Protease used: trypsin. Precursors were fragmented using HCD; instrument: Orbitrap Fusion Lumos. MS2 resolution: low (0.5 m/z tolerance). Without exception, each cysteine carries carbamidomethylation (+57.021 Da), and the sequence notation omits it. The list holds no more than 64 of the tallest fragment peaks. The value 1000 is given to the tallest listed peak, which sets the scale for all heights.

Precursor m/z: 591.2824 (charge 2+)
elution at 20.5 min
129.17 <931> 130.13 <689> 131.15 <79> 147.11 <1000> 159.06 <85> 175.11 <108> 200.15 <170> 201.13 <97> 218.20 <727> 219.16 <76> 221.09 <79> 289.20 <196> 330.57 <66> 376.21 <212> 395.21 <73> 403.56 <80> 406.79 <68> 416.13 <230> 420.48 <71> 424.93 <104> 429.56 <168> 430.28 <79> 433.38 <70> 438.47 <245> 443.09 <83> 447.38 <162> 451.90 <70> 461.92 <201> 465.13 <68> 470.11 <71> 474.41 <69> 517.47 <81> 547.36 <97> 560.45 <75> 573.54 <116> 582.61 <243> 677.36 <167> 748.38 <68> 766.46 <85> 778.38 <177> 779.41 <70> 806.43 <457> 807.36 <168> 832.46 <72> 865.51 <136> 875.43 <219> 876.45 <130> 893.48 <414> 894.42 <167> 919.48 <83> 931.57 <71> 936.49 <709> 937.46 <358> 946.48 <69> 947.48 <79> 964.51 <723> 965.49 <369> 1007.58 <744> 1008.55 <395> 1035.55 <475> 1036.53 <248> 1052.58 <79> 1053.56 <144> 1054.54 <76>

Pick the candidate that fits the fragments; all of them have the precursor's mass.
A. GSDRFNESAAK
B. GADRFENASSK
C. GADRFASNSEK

Answer: A

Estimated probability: 99%
Fragment assignments: [(147.11, "y1"), (218.20, "y2"), (289.20, "y3"), (376.21, "y4"), (766.46, "y7"), (461.92, "y8++"), (416.13, "b4"), (677.36, "b6"), (806.43, "b7"), (893.48, "b8"), (447.38, "b8++"), (964.51, "b9"), (1035.55, "b10"), (129.17, "y1-H2O"), (200.15, "y2-H2O"), (748.38, "y7-H2O"), (875.43, "b8-H2O"), (946.48, "b9-H2O"), (947.48, "b9-NH3"), (778.38, "a7"), (582.61, "prec-H2O++"), (807.36, "b7 M+1"), (894.42, "b8 M+1"), (965.49, "b9 M+1"), (1036.53, "b10 M+1")]